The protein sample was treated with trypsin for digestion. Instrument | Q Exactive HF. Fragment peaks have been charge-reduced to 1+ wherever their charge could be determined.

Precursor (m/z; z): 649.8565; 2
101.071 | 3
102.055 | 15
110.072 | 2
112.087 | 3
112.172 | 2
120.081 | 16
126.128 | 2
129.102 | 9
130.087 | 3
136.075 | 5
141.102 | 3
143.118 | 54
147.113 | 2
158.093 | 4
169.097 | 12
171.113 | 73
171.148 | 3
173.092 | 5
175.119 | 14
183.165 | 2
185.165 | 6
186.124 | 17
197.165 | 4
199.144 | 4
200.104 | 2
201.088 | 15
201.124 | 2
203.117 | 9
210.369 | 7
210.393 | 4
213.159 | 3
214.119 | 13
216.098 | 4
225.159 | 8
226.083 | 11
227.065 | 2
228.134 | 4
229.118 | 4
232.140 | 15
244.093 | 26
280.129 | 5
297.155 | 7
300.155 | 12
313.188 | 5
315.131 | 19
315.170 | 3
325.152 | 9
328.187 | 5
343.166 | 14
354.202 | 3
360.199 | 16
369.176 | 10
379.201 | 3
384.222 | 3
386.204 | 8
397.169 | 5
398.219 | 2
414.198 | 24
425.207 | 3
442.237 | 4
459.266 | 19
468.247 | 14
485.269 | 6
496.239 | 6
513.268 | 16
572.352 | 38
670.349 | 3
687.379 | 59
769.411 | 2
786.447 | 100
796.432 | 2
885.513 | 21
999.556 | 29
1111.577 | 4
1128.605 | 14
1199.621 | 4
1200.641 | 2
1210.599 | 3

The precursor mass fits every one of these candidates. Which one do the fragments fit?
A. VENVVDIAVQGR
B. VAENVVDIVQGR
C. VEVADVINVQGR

B

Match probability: 99%
Peaks accounted for:
  175.12 y1
  232.14 y2
  360.20 y3
  459.27 y4
  572.35 y5
  687.38 y6
  786.45 y7
  885.51 y8
  999.56 y9
  1128.61 y10
  171.11 b2
  300.16 b3
  414.20 b4
  513.27 b5
  158.09 y1-NH3
  442.24 y4-NH3
  670.35 y6-NH3
  769.41 y7-NH3
  1111.58 y10-NH3
  397.17 b4-NH3
  496.24 b5-NH3
  143.12 a2
  386.20 a4
  485.27 a5
  171.15 VV-CO internal
  173.09 AE-CO internal
  185.17 IV-CO internal
  186.12 NV-CO internal
  199.14 VV internal
  201.09 AE internal
  201.12 DI-CO internal
  213.16 IV internal
  214.12 NV internal
  216.10 EN-CO internal
  226.08 EN-H2O internal
  228.13 VQ internal
  229.12 DI internal
  244.09 EN internal
  313.19 NVV internal
  315.13 AEN internal
  328.19 VDI internal
  101.07 imm. Q
  102.06 imm. E
  112.09 imm. R-NH3